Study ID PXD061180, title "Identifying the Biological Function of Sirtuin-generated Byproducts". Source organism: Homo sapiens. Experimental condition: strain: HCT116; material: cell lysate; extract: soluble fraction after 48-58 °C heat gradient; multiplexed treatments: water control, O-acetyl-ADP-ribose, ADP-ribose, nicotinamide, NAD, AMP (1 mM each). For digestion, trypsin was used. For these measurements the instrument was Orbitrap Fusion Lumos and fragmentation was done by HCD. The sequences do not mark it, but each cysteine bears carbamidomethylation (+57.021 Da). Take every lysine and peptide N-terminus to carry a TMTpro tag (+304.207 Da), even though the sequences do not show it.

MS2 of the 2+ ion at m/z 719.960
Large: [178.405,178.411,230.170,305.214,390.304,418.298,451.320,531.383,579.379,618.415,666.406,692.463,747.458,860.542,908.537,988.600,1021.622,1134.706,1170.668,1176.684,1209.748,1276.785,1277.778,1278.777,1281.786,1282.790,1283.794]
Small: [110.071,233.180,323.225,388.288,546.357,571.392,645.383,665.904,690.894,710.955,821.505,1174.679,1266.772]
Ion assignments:
451.32,y1
579.38,y2
692.46,y3
821.51,y4
908.54,y5
1021.62,y6
418.30,b1
531.38,b2
618.42,b3
747.46,b4
860.54,b5
988.60,b6
390.30,a1
710.96,p-H2O(2+)
305.21,cleaved tag
Shortlist:
1. LISELQK (99%)
Modified residues: only the fixed ones
Chemical formula: C53[13C]14H117N11[15N]4O18
Theoretical neutral mass: 1437.9052 Da
Matched intensity: 40%
Species: Homo sapiens
Order not shown by the fragments: none